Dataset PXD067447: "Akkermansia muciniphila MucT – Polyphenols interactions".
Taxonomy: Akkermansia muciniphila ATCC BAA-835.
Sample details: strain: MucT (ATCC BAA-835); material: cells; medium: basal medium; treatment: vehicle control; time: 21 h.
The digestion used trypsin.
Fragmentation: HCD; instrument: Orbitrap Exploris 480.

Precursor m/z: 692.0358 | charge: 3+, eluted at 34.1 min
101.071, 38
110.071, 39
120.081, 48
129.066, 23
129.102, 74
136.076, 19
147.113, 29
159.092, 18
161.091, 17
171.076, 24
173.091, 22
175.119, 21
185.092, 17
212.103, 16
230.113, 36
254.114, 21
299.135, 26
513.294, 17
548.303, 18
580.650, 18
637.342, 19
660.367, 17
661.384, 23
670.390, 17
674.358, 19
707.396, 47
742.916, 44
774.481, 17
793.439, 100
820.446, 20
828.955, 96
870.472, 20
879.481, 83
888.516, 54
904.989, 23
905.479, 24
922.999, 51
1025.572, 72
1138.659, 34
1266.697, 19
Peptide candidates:
- GATSTATAFQLHNILNSSLK (0.99)
PTMs: none | Formula: C90H148N26O30 | Share of listed intensity explained: 78% | Backbone bonds with an ion: 14 of 19
Fragment assignments: a2 at 101.07 | immonium H at 110.07 | immonium F at 120.08 | b2 at 129.07 | y1-H2O at 129.10 | y1 at 147.11 | int(AT) at 173.09 | b3-H2O at 212.10 | b3 at 230.11 | b4-H2O at 299.14 | y9++ at 513.29 | y5 at 548.30 | y6 at 661.38 | y12++ at 707.40 | y13++ at 742.92 | y7 at 774.48 | y14++ at 793.44 | y15-NH3++ at 820.45 | y15++ at 828.96 | y16-H2O++ at 870.47 | y16++ at 879.48 | y8 at 888.52 | y17++ at 923.00 | y9 at 1025.57 | y10 at 1138.66